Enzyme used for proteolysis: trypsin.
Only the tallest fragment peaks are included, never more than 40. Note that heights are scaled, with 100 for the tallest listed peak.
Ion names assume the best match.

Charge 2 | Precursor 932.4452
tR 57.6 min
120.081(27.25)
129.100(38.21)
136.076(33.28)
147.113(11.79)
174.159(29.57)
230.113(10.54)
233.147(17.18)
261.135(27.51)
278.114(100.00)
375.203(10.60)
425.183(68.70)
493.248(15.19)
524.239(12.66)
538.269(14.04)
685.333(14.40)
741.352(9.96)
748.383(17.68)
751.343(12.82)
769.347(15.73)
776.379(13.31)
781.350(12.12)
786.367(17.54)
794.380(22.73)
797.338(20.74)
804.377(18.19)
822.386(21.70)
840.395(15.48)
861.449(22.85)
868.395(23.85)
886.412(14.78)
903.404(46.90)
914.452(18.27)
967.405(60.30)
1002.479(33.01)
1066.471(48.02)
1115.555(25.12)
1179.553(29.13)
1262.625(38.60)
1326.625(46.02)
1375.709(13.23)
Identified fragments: 120.081 F immonium; 136.076 Y immonium; 147.113 y1; 278.114 b2; 375.203 int(NFI); 425.183 b3; 524.239 y4; 538.269 b4; 685.333 b5; 781.350 y6; 903.404 y8-CH4SO; 967.405 y8; 1002.479 y9-CH4SO; 1066.471 y9; 1115.555 y10-CH4SO; 1179.553 y10; 1262.625 y11-CH4SO; 1326.625 y11; 1375.709 y12-CH4SO
Proposed sequence: YNFIFIVGEQEM(ox)TEK
Confidence: 99%
Lower-ranked matches: nothing close
Mods: oxidation on M12
Chemical formula: C85H126N18O27S
Theoretical neutral mass: 1862.8761 Da
Precursor error: -0.1 ppm
Matched intensity: 62%
Neutral mass: 1862.876 Da
Stretches of unproven order: Y1-N2, G8-E9, Q10-E11, M12-E14